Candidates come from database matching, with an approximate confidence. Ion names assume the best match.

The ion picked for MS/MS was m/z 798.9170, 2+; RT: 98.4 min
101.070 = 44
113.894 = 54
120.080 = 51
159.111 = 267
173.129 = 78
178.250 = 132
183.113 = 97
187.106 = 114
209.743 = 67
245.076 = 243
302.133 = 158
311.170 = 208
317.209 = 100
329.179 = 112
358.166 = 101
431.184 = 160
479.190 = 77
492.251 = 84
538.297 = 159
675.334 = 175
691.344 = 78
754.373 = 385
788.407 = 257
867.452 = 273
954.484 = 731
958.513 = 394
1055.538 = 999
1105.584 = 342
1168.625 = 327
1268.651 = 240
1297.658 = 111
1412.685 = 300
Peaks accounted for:
mz,ion
958.51,y9+
1105.58,y10+
788.41,y7+
1268.65,y11+
311.17,b3-H2O+
675.33,y6+
187.11,y2-NH3+
329.18,b3+
183.11,b2-H2O+
492.25,b4+
173.13,a2+
120.08,imm. F
101.07,imm. Q
Putative IDs: {"VTQYFGLLNEDLGK": 0.90}
Modifications: none
Elemental formula: C73H113N17O23
Precursor mass error: -0.0 ppm
Share of listed intensity explained: 32%
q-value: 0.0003
Precursor neutral mass: 1595.819 Da

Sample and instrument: Sample conditions: organism: Saccharomyces cerevisiae. Proteins were cut into peptides with trypsin. Frag. method: HCD.